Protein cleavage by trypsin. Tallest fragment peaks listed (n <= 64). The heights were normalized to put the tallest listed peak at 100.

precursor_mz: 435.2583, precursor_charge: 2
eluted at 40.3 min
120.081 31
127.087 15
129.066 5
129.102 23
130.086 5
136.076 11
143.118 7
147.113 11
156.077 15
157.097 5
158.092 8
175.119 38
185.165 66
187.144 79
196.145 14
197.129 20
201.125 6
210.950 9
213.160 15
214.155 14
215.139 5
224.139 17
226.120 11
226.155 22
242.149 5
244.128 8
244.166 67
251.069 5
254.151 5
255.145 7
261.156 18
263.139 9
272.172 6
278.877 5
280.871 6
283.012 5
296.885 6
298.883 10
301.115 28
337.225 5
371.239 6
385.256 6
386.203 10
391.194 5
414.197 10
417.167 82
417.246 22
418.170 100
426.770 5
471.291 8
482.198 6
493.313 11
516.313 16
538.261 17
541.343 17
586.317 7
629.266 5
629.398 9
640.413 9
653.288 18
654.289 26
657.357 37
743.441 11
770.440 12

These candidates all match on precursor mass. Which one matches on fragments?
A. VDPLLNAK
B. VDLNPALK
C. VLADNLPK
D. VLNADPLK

Option: C; peptide: VLADNLPK. The matched b and y ions number 2 for A, 2 for B, 7 for C and 4 for D.

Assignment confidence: near certain, 99%
Assignments: 129.102 is y1-18 | 130.086 is y1-17 | 147.113 is y1 | 185.165 is a2 | 213.160 is b2 | 226.155 is y2-18 | 244.166 is y2 | 301.115 is int(ADN) | 414.197 is int(LADN) | 471.291 is y4 | 586.317 is y5 | 657.357 is y6 | 770.440 is y7